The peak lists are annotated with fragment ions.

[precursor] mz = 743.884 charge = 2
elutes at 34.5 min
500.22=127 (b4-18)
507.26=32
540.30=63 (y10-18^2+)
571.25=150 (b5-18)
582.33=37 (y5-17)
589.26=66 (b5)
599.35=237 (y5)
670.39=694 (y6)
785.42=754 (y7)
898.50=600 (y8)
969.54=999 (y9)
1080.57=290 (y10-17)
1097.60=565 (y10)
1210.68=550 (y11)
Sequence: EM[Oxidation]IQAIDAPDIVR
Probability: 99%
PTMs: oxidation on M2
Chemical formula: C63H107N17O22S
Monoisotopic mass: 1485.7497 Da
Share of listed intensity explained: 99%
Backbone bonds with an ion: 7 of 12
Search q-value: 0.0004
Precursor neutral mass: 1485.753 Da
Residues whose order the peaks leave open: E1-M2, P9-R13

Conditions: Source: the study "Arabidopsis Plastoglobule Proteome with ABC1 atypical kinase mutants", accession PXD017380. The material is from Arabidopsis thaliana. The sample: strain: Col-0; time: 2.5 weeks growth; medium: soil, 16 hour photoperiod. Enzyme: trypsin. Analysis was carried out on Q Exactive.